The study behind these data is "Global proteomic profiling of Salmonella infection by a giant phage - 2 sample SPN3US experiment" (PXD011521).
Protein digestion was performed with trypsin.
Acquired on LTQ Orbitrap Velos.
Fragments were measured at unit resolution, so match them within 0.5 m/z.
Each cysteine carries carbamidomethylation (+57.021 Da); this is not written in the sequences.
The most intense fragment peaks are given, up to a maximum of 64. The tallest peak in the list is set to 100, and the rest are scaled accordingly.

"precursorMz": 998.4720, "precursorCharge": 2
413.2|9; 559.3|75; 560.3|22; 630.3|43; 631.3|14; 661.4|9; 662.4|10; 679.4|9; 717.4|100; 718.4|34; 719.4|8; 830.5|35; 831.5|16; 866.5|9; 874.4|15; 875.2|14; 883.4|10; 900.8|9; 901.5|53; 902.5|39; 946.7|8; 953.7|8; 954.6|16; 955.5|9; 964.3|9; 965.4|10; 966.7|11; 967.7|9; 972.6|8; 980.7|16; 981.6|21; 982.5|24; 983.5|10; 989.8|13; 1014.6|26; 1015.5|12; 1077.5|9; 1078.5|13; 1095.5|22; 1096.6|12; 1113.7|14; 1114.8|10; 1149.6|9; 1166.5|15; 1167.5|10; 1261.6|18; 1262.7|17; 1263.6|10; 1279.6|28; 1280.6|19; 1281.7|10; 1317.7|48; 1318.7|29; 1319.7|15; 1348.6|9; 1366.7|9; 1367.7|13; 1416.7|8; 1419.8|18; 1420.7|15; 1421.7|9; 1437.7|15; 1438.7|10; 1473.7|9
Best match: TFNCGVGM(+15.99)VIALSAPEADK (confidence 99%)
Mods: oxidation on M8
Calculated monoisotopic mass: 1994.9441 Da
Share of listed intensity explained: 77%
Bonds covered: 11 of 18
Fragment matches:
413.2|9 none; 559.3|75 y_5; 560.3|22 y_5 isotope; 630.3|43 y_6; 631.3|14 y_6 isotope; 661.4|9 none; 662.4|10 b_6-NH3; 679.4|9 b_6; 717.4|100 y_7; 718.4|34 y_7 isotope; 719.4|8 none; 830.5|35 y_8; 831.5|16 y_8 isotope; 866.5|9 none; 874.4|15 y_17^2; 875.2|14 none; 883.4|10 b_8; 900.8|9 none; 901.5|53 y_9; 902.5|39 y_9 isotope; 946.7|8 none; 953.7|8 none; 954.6|16 none; 955.5|9 none; 964.3|9 none; 965.4|10 b_9-NH3; 966.7|11 none; 967.7|9 none; 972.6|8 none; 980.7|16 none; 981.6|21 none; 982.5|24 b_9; 983.5|10 b_9 isotope; 989.8|13 parent-H2O^2; 1014.6|26 y_10; 1015.5|12 y_10 isotope; 1077.5|9 b_10-H2O; 1078.5|13 b_10-NH3; 1095.5|22 b_10; 1096.6|12 b_10 isotope; 1113.7|14 y_11; 1114.8|10 y_11 isotope; 1149.6|9 b_11-NH3; 1166.5|15 b_11; 1167.5|10 b_11 isotope; 1261.6|18 b_12-H2O; 1262.7|17 none; 1263.6|10 none; 1279.6|28 b_12; 1280.6|19 b_12 isotope; 1281.7|10 none; 1317.7|48 y_13; 1318.7|29 y_13 isotope; 1319.7|15 none; 1348.6|9 b_13-H2O; 1366.7|9 b_13; 1367.7|13 none; 1416.7|8 y_14; 1419.8|18 b_14-H2O; 1420.7|15 none; 1421.7|9 none; 1437.7|15 b_14; 1438.7|10 b_14 isotope; 1473.7|9 y_15